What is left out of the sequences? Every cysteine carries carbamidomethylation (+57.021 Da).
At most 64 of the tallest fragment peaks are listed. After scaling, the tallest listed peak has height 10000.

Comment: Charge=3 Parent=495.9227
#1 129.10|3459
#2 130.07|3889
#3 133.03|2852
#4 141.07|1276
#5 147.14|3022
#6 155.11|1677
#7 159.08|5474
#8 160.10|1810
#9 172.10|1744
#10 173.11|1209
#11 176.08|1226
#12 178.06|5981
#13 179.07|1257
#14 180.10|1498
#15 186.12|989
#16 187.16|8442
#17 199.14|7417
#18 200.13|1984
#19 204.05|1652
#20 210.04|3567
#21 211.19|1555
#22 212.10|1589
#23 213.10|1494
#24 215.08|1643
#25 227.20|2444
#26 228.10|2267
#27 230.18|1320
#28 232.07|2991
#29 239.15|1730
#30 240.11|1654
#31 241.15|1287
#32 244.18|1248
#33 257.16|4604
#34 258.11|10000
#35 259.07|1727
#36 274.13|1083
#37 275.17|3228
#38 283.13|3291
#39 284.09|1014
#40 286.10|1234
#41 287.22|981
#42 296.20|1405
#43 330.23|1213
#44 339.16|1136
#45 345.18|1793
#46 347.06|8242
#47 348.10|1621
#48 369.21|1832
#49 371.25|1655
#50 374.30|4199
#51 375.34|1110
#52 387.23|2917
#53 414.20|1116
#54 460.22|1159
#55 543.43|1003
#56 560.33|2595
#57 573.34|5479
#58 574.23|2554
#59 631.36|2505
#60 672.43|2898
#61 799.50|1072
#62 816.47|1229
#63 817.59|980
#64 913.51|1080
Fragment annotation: y1 = 147.14; y2 = 275.17; y3 = 374.30; y4 = 560.33; y5 = 631.36; y7 = 816.47; y8 = 913.51; b2 = 227.20; b3 = 387.23; b5 = 573.34; y1-H2O = 129.10; y1-NH3 = 130.07; y2-H2O = 257.16; b3-H2O = 369.21; a2 = 199.14; immonium W = 159.08; y3 M+1 = 375.34; b5 M+1 = 574.23
Best match: LICADPGQAWVQK
Confidence: 99%
PTMs: only the fixed ones
Chemical formula: C66H104N18O19S
Backbone bonds with an ion: 9 of 12
Precursor neutral mass: 1484.746 Da
Stretches of unproven order: A4-D5, G7-Q8

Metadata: The protease here was trypsin. Peptides were fragmented with HCD. Fragment m/z values are accurate only to about 0.5.